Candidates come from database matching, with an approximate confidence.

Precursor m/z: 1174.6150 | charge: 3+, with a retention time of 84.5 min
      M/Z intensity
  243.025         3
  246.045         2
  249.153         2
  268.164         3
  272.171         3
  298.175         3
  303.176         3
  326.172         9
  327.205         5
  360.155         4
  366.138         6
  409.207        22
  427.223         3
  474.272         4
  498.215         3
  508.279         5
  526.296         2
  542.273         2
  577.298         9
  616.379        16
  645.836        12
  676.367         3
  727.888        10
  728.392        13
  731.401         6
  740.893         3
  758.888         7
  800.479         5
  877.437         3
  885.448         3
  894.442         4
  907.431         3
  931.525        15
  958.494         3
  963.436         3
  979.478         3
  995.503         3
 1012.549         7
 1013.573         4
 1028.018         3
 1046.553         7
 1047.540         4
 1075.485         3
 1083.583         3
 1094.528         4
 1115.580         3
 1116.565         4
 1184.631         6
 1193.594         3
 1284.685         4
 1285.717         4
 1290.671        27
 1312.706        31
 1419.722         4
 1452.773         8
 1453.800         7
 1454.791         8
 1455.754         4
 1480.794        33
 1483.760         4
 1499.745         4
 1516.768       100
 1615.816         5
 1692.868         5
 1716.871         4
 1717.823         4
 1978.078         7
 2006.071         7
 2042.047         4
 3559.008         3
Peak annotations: 303.176: y2 +QR; 616.379: y5 +SIL; 731.401: y6 +D; 931.525: y8 +TV; 1046.553: y9 +D; 1193.594: y10 +F; 1290.671: y11 +P; 645.836: y11++; 1419.722: y12 +E; 1516.768: y13 +P; 758.888: y13++; 1615.816: y14 +V; 1716.871: y15 +T; 2042.047: y18 +PDL; 327.205: b3 +LNV; 474.272: b4 +F; 800.479: b7 +IGR; 1012.549: b9 +PD; 1083.583: b10 +A; 1184.631: b11 +T; 1312.706: b12 +Q; 1480.794: b14 +PA; 740.893: b14++; 1692.868: b16 +PD; 2006.071: b19 +LTV; 1116.565: b21++ +PE; 1499.745: y13-NH3; 1978.078: a19; 298.175: internal TVP; 326.172: internal PDL; 360.155: internal PFD; 427.223: internal PDLT; 526.296: internal PDLTV; 1047.540: y9 M+1
Proposed sequence: LNVFIGRPDATQPAPDLTVPEPFDTVDSILQR
Conf.: almost certain
Modifications: none | Elemental formula: C158H249N41O50 | Precursor error: +0.8 ppm | Bonds covered: 20 of 31 | Source protein: Peroxidase (Q4EW10) | Residues: 81-112 | Neutral mass: 3520.823 Da | Order not fixed by the main ion series: L1-V3, I5-R7, P8-D9, P13-A14, P15-D16, T25-V26, S28-L30, Q31-R32

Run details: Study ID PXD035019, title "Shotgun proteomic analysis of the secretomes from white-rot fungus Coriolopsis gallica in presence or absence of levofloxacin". Sample from Coriolopsis gallica. The study tests whether the white-rot fungus Coriolopsis gallica degrades the fluoroquinolone antibiotic levofloxacin and which secreted enzymes may be involved. Secretomes of liquid cultures grown with or without levofloxacin (biological triplicates) were compared by shotgun proteomics. Sample details: strain: CLBE55 (BRFM 3473); material: culture supernatant (secretome); medium: M7 medium with 300 µM CuSO4. The proteins had been digested by trypsin. Spectra were acquired on Q Exactive HF.